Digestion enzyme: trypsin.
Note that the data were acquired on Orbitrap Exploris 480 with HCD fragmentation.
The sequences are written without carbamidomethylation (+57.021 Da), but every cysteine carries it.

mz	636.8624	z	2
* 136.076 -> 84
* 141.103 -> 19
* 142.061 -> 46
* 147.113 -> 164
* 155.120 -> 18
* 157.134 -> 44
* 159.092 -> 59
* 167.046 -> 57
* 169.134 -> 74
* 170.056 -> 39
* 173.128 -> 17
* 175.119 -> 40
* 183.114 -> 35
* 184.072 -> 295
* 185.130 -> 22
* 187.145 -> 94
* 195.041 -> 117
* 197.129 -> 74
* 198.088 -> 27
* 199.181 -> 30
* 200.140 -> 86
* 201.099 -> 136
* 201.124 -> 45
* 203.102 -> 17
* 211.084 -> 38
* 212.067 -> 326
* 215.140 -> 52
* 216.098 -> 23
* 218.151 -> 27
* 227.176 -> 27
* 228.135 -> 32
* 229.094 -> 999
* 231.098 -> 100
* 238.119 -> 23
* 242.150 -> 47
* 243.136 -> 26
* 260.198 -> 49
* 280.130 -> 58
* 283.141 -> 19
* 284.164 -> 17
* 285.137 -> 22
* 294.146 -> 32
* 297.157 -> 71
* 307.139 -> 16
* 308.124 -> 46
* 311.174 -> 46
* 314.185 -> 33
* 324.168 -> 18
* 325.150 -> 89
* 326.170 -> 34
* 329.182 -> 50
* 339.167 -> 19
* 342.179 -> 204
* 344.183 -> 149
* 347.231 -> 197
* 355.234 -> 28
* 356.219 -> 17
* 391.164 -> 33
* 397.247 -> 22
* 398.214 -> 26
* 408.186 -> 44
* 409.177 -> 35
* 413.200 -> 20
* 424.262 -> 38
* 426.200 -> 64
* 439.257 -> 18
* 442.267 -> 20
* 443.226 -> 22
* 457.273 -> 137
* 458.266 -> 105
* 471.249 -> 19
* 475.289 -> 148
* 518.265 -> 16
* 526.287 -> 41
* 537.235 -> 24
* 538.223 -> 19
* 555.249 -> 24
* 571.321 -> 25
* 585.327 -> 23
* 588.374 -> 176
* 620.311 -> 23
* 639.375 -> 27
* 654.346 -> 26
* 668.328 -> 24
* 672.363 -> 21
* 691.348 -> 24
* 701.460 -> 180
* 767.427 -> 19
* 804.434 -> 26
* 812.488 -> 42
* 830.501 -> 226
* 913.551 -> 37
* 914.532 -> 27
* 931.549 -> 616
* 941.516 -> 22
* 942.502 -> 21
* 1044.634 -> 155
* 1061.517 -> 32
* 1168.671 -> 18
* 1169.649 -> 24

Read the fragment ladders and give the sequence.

The precursor sits at m/z 636.8624 with charge 2+, so the neutral mass is 1271.710 Da.

y series from the C-terminal end, starting value H2O + H+ (19.018):
y1 147.113: +128.095 = K
y2 260.198: +113.085 = L/I
y3 347.231: +87.033 = S
y4 475.289: +128.058 = Q
y5 588.374: +113.085 = L/I
y6 701.460: +113.086 = L/I
y7 830.501: +129.041 = E
y8 931.549: +101.048 = T
y9 1044.634: +113.085 = L/I
Gap between the last y ion and the whole peptide (MH+): 228.08 = a gap (could be M + P, or N + N, in either order)

We read the b series from the N-terminus, starting from a proton (1.007):
b2 229.094: +228.087 = a gap (could be M + P, or N + N, in either order)
b3 342.179: +113.085 = L/I
b4 443.226: +101.047 = T

That gives [228.087 Da]LTELLQSLK; these steps do not settle the rest. Each L may be isoleucine.

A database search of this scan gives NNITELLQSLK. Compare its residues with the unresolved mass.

228.087 = NN (calculated 228.086)
Calculated mass 1271.709 Da; observed 1271.710 Da.

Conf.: 99%
Identified fragments: y1 = 147.113; y2 = 260.198; y3 = 347.231; y4 = 475.289; y5 = 588.374; y6 = 701.460; y7 = 830.501; y8 = 931.549; y9 = 1044.634; b2 = 229.094; b3 = 342.179; b4 = 443.226; y4-NH3 = 458.266; y7-H2O = 812.488; b2-H2O = 211.084; b2-NH3 = 212.067; b3-H2O = 324.168; b3-NH3 = 325.150; b4-NH3 = 426.200; b5-NH3 = 555.249; b6-NH3 = 668.328; a2 = 201.099; a3 = 314.185; internal-SL-CO = 173.128; internal-SL-H2O = 183.114; internal-IT-CO = 187.145; internal-IT-H2O = 197.129; internal-QS-H2O = 198.088; internal-LL-CO = 199.181; internal-NI-CO = 200.140; internal-SL = 201.124; internal-TE-CO = 203.102; internal-IT = 215.140; internal-QS = 216.098; internal-LL = 227.176; internal-NI = 228.135; internal-TE = 231.098; internal-LQ = 242.150; internal-EL = 243.136; internal-NIT-H2O = 311.174; internal-ITE-H2O = 326.170; internal-NIT = 329.182; internal-ITE = 344.183; internal-LLQ = 355.234; internal-ELL = 356.219; internal-LLQS = 442.267